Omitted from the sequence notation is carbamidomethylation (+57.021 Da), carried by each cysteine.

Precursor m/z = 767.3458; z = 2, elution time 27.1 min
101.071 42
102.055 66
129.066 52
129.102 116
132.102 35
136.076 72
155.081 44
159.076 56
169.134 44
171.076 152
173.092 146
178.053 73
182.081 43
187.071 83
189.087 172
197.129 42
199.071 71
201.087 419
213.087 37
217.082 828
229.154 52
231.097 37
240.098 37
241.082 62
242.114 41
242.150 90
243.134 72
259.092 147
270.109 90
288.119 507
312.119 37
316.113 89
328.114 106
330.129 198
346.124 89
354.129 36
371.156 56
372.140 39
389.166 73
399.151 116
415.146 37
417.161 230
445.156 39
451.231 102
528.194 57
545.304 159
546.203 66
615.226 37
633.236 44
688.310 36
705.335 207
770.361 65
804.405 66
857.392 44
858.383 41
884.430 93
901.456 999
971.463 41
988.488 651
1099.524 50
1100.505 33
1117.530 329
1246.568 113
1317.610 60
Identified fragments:
ion	m/z
immonium Q	101.071
immonium E	102.055
y1	132.102
DA-CO internal	159.076
PV-CO internal	169.134
AE-CO internal	173.092
DA internal	187.071
a2	189.087
PV internal	197.129
b2-H2O	199.071
AE internal	201.087
b2	217.082
EE-CO internal	231.097
EE-H2O internal	241.082
y2-H2O	242.150
y2-NH3	243.134
EE internal	259.092
b3-H2O	270.109
b3	288.119
AEE-H2O internal	312.119
DAE internal	316.113
EES-H2O internal	328.114
AEE internal	330.129
EES internal	346.124
a4	389.166
b4-H2O	399.151
b4	417.161
DAEE internal	445.156
y7^2+	451.231
b5-H2O	528.194
y4	545.304
b5	546.203
b6-H2O	615.226
b6	633.236
y5-NH3	688.310
y5	705.335
PVCREQ internal	770.361
y6	804.405
y7-NH3	884.430
y7	901.456
y8-NH3	971.463
y8	988.488
y9-H2O	1099.524
y9-NH3	1100.505
y9	1117.530
y10	1246.568
y11	1317.610
Candidate peptides:
1. TDAEESPVCREQL | 99%
Formula: C61H100N18O26S | Intensity explained: 88% | Cleavages seen: 9 of 12

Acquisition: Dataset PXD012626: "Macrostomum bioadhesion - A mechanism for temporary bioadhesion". The biological material was derived from Macrostomum lignano. Experimental condition: strain: DV1; material: adhesive footprints. Proteins were digested with chymotrypsin. MS instrument: Q Exactive | fragmentation: HCD.